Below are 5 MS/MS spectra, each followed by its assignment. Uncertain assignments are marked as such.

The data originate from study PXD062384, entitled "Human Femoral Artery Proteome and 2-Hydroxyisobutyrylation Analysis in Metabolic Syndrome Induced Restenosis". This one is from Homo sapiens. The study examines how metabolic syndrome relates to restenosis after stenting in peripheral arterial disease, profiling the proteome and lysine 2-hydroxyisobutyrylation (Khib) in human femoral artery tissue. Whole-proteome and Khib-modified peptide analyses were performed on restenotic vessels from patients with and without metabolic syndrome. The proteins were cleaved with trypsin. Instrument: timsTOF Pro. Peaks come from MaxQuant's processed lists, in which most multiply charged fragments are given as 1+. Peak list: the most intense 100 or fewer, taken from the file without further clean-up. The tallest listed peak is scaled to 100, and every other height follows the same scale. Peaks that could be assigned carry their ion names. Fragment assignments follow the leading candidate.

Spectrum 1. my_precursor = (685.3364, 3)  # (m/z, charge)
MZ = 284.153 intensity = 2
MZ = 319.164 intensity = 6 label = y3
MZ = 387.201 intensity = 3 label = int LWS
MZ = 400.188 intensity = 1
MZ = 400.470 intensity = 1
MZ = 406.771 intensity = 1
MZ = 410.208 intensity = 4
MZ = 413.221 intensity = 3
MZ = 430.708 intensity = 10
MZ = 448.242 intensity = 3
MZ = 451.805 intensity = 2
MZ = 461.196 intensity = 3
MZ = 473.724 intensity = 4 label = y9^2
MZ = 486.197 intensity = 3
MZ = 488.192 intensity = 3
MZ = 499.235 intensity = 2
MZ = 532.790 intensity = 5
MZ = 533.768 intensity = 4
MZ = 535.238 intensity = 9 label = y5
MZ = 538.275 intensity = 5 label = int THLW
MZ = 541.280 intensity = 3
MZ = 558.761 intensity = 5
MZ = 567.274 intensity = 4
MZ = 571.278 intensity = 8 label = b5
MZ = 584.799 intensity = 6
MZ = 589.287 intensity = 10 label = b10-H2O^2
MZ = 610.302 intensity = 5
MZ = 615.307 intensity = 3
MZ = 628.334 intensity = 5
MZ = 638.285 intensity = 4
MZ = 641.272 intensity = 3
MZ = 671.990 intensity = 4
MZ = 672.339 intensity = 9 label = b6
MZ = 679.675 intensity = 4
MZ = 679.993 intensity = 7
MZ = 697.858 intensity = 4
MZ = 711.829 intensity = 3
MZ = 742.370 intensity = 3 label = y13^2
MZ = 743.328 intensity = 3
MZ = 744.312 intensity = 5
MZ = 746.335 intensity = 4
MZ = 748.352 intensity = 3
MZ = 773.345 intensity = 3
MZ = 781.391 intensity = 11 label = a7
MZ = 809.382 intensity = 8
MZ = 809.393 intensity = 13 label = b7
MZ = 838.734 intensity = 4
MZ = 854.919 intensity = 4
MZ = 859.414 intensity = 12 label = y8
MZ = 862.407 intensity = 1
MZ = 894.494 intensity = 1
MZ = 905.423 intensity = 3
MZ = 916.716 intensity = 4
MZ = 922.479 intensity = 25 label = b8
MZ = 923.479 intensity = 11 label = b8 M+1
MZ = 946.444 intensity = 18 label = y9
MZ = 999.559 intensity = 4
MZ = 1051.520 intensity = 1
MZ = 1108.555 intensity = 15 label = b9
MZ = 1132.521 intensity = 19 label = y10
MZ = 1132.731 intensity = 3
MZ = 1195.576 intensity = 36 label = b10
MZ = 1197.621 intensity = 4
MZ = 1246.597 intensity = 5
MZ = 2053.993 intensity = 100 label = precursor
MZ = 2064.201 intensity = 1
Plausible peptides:
#1 IDRGETHLWSPQVSEDGK [90%]
Modifications: none
Monoisotopic mass: 2052.9865 Da
Residues the ladder does not order: I1-E5, P11-V13, S14-E15, D16-K18

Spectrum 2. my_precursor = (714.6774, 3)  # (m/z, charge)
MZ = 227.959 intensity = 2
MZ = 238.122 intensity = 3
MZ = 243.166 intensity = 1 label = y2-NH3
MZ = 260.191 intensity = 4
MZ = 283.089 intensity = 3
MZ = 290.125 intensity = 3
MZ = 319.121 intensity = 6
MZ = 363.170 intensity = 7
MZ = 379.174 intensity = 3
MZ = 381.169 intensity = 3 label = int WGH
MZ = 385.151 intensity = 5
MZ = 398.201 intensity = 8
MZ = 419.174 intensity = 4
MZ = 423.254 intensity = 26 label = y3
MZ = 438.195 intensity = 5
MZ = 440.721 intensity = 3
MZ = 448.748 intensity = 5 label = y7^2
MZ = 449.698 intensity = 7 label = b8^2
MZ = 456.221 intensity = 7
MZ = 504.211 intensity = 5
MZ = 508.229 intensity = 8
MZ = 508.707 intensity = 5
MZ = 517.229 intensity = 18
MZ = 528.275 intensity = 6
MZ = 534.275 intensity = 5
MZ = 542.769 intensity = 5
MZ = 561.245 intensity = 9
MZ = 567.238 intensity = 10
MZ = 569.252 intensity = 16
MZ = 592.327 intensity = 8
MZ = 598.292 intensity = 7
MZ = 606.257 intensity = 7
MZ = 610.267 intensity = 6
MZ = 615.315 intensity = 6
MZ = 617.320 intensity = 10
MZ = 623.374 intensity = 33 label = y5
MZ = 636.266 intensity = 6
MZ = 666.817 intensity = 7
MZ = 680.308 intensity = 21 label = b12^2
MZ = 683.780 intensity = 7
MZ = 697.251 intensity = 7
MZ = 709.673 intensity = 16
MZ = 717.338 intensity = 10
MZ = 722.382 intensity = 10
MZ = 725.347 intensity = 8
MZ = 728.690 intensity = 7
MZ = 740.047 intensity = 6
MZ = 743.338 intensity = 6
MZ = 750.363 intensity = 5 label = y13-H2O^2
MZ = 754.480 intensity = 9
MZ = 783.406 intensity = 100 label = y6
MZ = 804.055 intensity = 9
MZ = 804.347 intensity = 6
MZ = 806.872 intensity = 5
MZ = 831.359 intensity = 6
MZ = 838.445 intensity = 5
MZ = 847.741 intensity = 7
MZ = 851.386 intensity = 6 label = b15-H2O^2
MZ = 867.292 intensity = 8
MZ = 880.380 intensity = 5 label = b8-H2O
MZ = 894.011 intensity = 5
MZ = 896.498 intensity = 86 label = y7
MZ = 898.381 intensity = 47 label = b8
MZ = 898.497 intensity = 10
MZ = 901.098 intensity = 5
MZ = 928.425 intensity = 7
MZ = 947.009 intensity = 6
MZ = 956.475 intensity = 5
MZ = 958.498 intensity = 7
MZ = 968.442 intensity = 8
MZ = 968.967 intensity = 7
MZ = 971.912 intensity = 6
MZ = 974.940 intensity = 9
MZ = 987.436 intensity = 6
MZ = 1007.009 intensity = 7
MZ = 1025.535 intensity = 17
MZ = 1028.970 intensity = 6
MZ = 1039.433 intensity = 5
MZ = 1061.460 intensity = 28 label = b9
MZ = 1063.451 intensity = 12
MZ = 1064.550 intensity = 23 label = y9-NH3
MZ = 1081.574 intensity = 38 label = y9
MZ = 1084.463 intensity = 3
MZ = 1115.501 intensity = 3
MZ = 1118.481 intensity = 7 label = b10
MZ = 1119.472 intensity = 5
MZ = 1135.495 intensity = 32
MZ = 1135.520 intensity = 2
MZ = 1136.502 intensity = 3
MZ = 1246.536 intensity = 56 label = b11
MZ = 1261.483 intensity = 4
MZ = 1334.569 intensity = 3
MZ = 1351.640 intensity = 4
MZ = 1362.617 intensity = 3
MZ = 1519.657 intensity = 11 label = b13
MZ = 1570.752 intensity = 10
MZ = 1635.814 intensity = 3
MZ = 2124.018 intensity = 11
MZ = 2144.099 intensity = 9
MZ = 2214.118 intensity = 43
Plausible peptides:
#1 MWGHLSEGYGQLC[+57.0215]SIYLK [90%]
Modifications: carbamidomethylation on C13
Monoisotopic mass: 2141.0074 Da
Residues the ladder does not order: M1-G8, S14-I15, Y16-K18

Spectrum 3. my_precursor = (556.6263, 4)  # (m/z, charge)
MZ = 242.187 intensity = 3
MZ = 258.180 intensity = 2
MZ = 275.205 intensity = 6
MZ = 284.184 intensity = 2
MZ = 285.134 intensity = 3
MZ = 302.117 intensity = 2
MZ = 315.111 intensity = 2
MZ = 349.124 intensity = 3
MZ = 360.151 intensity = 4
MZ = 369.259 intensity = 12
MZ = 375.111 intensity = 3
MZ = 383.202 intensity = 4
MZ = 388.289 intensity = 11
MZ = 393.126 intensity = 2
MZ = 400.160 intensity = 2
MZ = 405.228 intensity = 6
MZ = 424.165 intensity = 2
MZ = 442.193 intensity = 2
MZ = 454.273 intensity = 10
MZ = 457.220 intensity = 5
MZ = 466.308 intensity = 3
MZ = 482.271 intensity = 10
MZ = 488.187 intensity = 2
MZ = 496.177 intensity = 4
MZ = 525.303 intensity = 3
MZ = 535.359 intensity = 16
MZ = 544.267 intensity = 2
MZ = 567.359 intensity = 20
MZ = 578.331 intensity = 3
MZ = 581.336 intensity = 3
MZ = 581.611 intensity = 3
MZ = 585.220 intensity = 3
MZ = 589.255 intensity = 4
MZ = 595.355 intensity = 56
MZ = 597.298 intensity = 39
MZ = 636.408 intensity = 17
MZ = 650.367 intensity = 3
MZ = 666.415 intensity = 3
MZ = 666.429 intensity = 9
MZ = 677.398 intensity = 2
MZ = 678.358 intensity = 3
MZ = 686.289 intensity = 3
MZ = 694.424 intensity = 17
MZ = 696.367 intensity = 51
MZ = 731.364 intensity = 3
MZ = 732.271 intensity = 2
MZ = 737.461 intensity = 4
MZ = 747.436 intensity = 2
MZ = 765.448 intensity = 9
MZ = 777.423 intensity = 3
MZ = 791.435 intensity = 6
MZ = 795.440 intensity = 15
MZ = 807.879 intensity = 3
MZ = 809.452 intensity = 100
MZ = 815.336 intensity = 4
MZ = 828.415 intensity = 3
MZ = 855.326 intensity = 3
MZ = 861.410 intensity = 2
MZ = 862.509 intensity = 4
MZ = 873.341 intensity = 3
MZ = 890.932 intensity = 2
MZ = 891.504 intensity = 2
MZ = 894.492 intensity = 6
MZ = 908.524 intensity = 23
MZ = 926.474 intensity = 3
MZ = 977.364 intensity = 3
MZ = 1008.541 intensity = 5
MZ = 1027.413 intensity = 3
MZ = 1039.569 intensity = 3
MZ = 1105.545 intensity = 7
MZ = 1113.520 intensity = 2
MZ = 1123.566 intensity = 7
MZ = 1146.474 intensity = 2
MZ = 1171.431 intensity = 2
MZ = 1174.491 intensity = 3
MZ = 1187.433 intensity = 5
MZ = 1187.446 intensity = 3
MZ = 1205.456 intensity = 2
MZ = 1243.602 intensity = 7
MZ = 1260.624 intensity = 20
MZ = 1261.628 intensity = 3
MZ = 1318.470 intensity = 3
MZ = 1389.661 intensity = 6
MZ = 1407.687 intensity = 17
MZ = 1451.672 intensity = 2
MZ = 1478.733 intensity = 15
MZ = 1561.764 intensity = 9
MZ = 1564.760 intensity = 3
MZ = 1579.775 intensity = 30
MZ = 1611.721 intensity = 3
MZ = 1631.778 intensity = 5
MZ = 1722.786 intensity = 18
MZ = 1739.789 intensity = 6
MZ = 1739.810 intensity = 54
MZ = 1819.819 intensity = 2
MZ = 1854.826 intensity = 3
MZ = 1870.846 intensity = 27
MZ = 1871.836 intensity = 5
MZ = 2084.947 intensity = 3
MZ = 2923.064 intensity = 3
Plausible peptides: not identified

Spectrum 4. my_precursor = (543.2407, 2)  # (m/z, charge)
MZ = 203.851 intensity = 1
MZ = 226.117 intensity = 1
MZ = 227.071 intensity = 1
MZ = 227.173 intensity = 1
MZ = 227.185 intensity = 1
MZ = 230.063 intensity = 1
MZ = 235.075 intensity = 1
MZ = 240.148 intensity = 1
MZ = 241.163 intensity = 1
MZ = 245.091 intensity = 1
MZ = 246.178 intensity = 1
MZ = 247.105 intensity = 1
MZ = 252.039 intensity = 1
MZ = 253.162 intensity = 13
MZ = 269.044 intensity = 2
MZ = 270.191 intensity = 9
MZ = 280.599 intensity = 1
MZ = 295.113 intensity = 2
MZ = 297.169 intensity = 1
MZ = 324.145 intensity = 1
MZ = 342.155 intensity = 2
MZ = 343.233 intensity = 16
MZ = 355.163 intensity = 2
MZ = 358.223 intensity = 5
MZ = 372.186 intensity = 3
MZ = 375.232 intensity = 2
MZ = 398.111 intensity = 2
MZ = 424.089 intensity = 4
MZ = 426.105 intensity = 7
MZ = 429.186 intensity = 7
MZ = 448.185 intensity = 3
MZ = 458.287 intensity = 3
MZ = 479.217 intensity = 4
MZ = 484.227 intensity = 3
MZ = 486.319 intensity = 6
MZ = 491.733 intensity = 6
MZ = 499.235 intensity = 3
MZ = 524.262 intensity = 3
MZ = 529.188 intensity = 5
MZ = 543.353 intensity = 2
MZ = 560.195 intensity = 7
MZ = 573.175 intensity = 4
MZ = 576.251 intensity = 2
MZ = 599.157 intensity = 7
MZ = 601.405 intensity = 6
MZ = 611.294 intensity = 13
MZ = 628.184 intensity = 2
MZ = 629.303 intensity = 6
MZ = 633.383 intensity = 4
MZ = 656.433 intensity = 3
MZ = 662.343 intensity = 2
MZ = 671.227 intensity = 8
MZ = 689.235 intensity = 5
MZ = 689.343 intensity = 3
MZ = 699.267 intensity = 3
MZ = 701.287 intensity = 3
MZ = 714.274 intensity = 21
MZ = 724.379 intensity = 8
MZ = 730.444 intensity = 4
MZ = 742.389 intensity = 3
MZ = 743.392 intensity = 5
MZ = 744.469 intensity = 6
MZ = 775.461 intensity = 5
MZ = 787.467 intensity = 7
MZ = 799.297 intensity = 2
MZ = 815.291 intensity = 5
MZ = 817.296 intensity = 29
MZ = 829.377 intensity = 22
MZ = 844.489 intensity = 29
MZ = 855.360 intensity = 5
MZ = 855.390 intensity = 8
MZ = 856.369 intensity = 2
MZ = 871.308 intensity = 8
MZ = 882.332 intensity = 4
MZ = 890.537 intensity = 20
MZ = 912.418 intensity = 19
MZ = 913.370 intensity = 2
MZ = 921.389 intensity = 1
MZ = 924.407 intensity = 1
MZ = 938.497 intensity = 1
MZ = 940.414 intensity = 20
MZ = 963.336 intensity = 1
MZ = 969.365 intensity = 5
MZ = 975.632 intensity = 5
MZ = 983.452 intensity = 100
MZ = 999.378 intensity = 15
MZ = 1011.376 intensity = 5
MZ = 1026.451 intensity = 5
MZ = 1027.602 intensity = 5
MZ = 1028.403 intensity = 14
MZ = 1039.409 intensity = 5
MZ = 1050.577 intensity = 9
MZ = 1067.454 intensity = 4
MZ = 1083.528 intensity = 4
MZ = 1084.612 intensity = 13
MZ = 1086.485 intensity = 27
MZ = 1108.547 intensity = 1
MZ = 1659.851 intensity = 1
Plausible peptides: not identified

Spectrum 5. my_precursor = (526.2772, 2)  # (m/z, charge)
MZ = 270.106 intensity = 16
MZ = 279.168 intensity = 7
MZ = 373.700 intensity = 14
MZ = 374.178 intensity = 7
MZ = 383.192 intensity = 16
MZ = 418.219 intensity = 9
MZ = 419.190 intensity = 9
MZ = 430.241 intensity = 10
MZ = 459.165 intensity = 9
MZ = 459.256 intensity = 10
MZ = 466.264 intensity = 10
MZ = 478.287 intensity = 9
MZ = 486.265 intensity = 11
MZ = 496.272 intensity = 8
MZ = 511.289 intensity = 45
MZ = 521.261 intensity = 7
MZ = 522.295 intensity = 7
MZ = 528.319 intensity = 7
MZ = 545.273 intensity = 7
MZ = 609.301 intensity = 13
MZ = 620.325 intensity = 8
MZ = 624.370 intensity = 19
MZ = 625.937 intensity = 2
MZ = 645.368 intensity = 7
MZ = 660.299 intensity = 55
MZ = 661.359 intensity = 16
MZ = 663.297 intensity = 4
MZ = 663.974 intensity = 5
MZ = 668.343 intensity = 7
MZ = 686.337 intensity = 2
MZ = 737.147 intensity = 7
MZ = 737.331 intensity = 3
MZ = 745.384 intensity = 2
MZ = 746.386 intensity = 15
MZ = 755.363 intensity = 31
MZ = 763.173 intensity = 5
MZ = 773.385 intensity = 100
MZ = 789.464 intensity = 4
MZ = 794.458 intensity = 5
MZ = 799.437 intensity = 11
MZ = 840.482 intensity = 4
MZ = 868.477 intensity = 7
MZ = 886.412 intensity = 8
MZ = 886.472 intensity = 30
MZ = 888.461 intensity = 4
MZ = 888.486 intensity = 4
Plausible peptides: no confident match